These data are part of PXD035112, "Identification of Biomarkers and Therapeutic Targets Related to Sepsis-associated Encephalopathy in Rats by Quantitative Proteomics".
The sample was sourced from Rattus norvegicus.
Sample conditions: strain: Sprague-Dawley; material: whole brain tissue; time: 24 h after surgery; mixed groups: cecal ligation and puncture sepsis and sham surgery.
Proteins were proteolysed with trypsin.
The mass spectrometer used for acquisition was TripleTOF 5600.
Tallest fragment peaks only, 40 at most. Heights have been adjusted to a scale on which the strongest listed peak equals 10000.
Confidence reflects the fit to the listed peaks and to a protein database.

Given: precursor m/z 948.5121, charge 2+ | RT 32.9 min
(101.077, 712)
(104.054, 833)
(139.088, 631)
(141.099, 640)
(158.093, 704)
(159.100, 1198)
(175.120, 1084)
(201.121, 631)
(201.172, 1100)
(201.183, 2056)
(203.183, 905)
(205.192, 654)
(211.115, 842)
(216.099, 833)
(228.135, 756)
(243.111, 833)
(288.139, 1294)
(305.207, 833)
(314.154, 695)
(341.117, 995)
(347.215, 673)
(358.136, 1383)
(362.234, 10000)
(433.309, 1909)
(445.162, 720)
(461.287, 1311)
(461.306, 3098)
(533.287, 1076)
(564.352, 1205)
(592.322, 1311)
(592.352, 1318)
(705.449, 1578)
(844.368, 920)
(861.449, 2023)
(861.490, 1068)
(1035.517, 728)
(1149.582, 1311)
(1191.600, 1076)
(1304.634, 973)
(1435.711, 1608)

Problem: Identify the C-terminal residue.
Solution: Arginine, symbol R.

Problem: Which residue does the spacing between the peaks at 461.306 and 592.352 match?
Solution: Gap of 131.046 observed, consistent with residue mass 131.040 for methionine (M).

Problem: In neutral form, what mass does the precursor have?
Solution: From (m/z − 1.00728) × 2 we get 1895.010 Da.

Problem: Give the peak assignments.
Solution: 104.054 imm M; 158.093 y(1)-NH3; 175.120 y(1); 216.099 int. SQ; 228.135 int. NI; 288.139 int. TW; 358.136 int. QDN; 362.234 b(1); 433.309 a(2); 461.306 b(2); 533.287 y(4); 564.352 a(3); 592.352 b(3); 861.449 y(7); 1149.582 b(8); 1191.600 y(10); 1304.634 y(11); 1435.711 y(12)

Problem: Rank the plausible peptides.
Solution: (itraq8)-GVMLSQDNITWTAR
Match confidence: 0.99

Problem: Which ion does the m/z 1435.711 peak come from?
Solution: m/z 1435.711 is identified as y(12), representing the last 12 residues (MLSQDNITWTAR), charge 1+.

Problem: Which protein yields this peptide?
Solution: Long-chain-fatty-acid--CoA ligase ACSBG1 (Acsbg1, Q924N5), residues 288 to 301.

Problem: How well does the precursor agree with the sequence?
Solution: Theoretical m/z = 948.5012, thus error = +11.5 ppm.